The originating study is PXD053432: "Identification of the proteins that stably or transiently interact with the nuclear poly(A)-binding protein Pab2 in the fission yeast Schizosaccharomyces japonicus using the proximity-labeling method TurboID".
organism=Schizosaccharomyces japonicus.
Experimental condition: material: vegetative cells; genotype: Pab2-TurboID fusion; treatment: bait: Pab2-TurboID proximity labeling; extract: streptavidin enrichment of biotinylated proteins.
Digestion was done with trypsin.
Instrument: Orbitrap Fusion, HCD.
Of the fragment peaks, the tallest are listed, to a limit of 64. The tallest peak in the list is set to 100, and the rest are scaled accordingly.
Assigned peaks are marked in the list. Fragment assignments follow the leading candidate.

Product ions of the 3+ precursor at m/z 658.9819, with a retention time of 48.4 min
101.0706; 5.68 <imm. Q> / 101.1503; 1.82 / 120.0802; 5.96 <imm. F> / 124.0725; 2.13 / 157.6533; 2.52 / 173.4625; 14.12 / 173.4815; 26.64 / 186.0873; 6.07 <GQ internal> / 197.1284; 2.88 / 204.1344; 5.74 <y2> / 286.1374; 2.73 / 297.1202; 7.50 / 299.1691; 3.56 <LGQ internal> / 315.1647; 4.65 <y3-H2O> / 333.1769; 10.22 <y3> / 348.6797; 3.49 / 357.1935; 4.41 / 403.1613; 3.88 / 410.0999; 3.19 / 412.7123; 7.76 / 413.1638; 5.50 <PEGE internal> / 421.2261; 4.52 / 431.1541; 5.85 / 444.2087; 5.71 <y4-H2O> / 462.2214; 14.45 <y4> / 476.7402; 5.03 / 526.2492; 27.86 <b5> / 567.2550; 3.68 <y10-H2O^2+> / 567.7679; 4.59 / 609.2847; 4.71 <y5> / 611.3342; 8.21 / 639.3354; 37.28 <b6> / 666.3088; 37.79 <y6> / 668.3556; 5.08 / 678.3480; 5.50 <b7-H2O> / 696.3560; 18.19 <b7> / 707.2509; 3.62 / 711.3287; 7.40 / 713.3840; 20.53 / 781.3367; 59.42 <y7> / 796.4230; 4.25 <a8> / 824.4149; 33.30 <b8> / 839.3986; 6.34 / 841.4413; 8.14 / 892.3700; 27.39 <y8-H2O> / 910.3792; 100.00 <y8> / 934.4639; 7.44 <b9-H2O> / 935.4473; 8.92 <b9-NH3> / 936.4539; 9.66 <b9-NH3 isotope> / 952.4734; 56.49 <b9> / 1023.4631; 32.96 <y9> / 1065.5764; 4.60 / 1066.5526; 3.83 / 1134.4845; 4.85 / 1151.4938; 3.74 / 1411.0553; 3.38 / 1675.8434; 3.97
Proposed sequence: LPEGELGQQIEDGFEEGK (98%)
Elemental formula: C85H131N21O33
Calculated mass: 1973.9218 Da
Bonds covered: 12 of 17